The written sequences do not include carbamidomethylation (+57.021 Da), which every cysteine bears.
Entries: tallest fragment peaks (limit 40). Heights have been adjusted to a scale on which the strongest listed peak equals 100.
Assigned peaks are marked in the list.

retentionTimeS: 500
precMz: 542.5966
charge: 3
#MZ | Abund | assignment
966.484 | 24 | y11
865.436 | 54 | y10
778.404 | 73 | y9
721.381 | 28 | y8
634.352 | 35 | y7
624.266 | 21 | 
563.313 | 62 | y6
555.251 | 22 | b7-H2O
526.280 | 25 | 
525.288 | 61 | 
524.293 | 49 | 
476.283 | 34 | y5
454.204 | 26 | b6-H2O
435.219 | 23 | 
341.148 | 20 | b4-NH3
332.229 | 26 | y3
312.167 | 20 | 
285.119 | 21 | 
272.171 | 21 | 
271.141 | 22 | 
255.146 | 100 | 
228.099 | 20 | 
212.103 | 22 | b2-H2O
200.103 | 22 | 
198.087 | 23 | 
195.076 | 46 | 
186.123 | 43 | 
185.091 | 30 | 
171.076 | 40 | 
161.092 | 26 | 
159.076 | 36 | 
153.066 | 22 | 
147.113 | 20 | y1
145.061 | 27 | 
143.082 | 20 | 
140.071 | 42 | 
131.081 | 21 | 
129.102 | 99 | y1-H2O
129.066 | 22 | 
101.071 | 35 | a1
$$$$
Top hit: QTGAGGTSTSGSASGSGKK
Confidence: firm
Runners-up: none
Mods: none
Formula: C62H108N22O29
Precursor error: +1.7 ppm
Matched intensity: 42%
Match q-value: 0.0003
Order not shown by the fragments: Q1-S8, G15-S16, G17-K18

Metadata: The sample is from Drosophila melanogaster. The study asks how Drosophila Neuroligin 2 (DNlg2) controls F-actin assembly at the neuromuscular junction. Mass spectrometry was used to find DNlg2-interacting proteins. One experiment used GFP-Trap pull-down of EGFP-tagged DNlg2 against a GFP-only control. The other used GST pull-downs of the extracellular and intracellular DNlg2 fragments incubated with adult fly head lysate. Experimental condition: extract: affinity pull-down. Enzymatic digestion was performed using trypsin. Measured on Q Exactive (HCD).